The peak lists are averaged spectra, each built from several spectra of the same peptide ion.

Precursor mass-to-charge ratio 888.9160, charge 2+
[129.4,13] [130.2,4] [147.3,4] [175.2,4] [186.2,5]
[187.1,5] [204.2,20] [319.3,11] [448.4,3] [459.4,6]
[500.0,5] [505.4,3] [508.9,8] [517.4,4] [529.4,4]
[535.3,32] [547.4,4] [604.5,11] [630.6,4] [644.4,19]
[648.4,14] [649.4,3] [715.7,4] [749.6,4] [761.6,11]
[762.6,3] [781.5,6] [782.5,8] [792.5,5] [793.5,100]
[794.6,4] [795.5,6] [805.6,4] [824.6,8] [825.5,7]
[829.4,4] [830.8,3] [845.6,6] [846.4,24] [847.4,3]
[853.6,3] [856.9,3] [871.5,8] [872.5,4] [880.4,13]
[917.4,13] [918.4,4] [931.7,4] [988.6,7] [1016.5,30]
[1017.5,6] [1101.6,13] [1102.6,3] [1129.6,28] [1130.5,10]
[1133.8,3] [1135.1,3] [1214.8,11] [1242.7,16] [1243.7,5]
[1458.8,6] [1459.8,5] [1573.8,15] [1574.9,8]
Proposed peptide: RDAGEDSDAVIISEDGK
Match confidence: confident, 99%
Not ruled out: none found
Mods: none | Formula: C71H117N21O32 | Calculated mass: 1775.8174 Da | Matched intensity: 56% | Cleavages seen: 11 of 16 | Residues whose order the peaks leave open: R1-E5, S7-D8
Peak identities:
[129.4,13](none) [130.2,4](none) [147.3,4](y1) [175.2,4](none) [186.2,5](y2-H2O)
[187.1,5](none) [204.2,20](y2) [319.3,11](y3) [448.4,3](y4) [459.4,6](none)
[500.0,5](none) [505.4,3](none) [508.9,8](b10 2+) [517.4,4](y5-H2O) [529.4,4](b5)
[535.3,32](y5) [547.4,4](none) [604.5,11](none) [630.6,4](none) [644.4,19](b6)
[648.4,14](y6) [649.4,3](y6 M+1) [715.7,4](none) [749.6,4](none) [761.6,11](y7)
[762.6,3](y7 M+1) [781.5,6](none) [782.5,8](none) [792.5,5](none) [793.5,100](none)
[794.6,4](none) [795.5,6](none) [805.6,4](none) [824.6,8](none) [825.5,7](none)
[829.4,4](b8-NH3) [830.8,3](none) [845.6,6](none) [846.4,24](b8) [847.4,3](b8 M+1)
[853.6,3](none) [856.9,3](none) [871.5,8](none) [872.5,4](none) [880.4,13](none)
[917.4,13](b9) [918.4,4](b9 M+1) [931.7,4](y9) [988.6,7](a10) [1016.5,30](b10)
[1017.5,6](b10 M+1) [1101.6,13](a11) [1102.6,3](none) [1129.6,28](b11) [1130.5,10](b11 M+1)
[1133.8,3](y11) [1135.1,3](none) [1214.8,11](none) [1242.7,16](b12) [1243.7,5](b12 M+1)
[1458.8,6](b14) [1459.8,5](b14 M+1) [1573.8,15](b15) [1574.9,8](b15 M+1)

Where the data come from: The analysed material came from Zea mays. Dissociation method: HCD. Fragment masses are of low resolution, good to about 0.5 m/z.